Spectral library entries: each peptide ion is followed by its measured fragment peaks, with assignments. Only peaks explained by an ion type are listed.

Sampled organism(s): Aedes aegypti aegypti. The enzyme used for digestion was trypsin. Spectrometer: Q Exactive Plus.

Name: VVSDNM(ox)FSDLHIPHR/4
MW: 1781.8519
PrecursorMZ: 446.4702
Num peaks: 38
110.072 29 immonium H
120.081 35 immonium F
159.113 4 int. VS-CO
171.149 49 a2
175.071 5 int. SD-CO
175.119 23 y1
187.107 1 int. VS
199.144 17 b2
203.066 6 int. SD
205.119 5 y3++
223.155 5 int. LH-CO
230.078 1 int. DN
235.119 4 int. PH
251.150 12 int. LH
262.086 2 int. NM(ox)
312.177 5 y2
317.109 7 int. SDN
330.191 9 y5++
364.232 1 int. LHI
366.179 3 int. DLH
386.732 10 y6++
392.203 5 y3-NH3
401.202 1 b4
409.230 100 y3
416.176 2 int. VSDN
444.246 3 y7++
453.208 11 int. SDLH
464.144 5 int. SDNM(ox)
478.755 1 y8-H2O++
487.761 13 y8++
515.245 9 b5
522.315 26 y4
561.294 8 y9++
659.374 15 y5
662.277 2 b6
772.457 4 y6
887.479 2 y7
974.514 5 y8
Confidence in the match: almost certain, 99%

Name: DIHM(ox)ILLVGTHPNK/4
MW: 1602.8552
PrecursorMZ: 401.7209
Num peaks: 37
110.072 68 immonium H
129.102 49 y1-H2O
130.086 21 y1-NH3
147.113 34 y1
157.097 5 int. VG
185.165 92 int. LV-CO
199.180 27 int. IL-CO
201.123 53 a2
212.102 14 int. PN
213.160 15 int. LV
227.176 18 int. IL
261.156 16 y2
278.124 5 int. GTH-H2O
285.101 17 int. HM(ox)
296.134 21 int. GTH
327.171 19 y6++
340.200 5 y3-H2O
358.208 87 y3
366.176 42 b3
370.192 23 b6++
376.706 33 y7++
395.201 11 int. VGTH
398.185 13 int. IHM(ox)
433.247 11 y8++
449.215 11 b4-CH4SO
477.257 13 y4-H2O
495.268 12 y4
511.271 6 int. IHM(ox)I
513.212 80 b4
596.315 10 y5
598.300 13 a5
626.297 75 b5
635.327 14 y6-H2O
636.315 6 y6-NH3
653.335 100 y6
739.381 11 b6
752.404 36 y7
Confidence in the match: almost certain, 99%